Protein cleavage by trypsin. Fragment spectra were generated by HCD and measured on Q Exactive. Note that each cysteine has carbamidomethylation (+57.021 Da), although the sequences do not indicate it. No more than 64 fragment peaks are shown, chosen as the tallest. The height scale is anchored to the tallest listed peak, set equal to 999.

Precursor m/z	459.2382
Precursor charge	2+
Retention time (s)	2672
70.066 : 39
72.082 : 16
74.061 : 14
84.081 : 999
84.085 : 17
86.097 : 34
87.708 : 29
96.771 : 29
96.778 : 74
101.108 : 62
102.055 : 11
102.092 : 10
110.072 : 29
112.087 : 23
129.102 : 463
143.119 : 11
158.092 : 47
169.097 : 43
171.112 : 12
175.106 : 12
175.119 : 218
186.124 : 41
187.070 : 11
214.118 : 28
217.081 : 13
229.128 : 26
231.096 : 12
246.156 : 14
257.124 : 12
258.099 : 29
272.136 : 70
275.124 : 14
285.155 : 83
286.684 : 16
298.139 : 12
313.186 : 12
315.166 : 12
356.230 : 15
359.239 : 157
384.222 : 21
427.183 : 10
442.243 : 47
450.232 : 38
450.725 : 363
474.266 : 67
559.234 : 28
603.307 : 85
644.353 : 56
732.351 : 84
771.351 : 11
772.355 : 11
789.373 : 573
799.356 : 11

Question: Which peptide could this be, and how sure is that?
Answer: KGEEDLAR (confidence 99%)

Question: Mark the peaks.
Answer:
84.081 imm(K-NH3)
86.097 imm(L/I)
101.108 a1
102.055 imm(E)
112.087 imm(R-NH3)
158.092 y1-NH3
169.097 b2-NH3
175.119 y1
186.124 b2
187.070 internal GE
229.128 y2-NH3
246.156 y2
298.139 b3-NH3
315.166 b3
359.239 y3
427.183 b4-NH3
450.232 prec-H2O^2
450.725 prec-NH3^2
474.266 y4
559.234 b5
603.307 y5
732.351 y6
789.373 y7

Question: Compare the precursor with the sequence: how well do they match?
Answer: Calc. m/z 459.2380, error +0.5 ppm.

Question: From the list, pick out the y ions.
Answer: y1, y2, y3, y4, y5, y6 and y7.